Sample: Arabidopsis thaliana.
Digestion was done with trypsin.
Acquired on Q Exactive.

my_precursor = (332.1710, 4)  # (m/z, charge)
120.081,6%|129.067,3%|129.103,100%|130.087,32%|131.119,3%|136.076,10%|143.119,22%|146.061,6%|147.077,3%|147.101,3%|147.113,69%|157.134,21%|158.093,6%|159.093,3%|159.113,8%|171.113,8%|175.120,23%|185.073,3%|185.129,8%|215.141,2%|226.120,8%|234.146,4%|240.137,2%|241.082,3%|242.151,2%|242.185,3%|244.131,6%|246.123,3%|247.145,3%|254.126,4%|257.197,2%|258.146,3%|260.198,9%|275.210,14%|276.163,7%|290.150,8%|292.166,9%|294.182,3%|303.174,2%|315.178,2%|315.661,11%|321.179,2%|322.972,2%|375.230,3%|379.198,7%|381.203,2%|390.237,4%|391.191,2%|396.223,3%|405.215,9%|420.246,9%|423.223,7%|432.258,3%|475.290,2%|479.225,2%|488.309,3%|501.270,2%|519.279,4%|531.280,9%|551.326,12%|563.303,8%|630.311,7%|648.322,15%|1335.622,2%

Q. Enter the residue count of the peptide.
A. Length: 11 residues.

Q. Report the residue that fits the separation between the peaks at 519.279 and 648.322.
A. That is a gap of 129.043, so it matches glutamate (E) (residue mass 129.043).

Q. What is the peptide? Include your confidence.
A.
* KYSEGLEEDKK (99%)

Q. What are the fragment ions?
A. 129.103 -> y1-H2O, 147.113 -> y1, 130.087 -> y1-NH3, 648.322 -> y5, 275.210 -> y2, 315.661 -> y5-H2O++, 136.076 -> Imm-Y, 292.166 -> b2, 379.198 -> b3, 630.311 -> y5-H2O, 390.237 -> y3, 519.279 -> y4, 257.197 -> y2-H2O, 501.270 -> y4-H2O, 381.203 -> y6++

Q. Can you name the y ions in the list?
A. y1, y2, y3, y4, y5 and y6.

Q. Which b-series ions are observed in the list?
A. b2 and b3.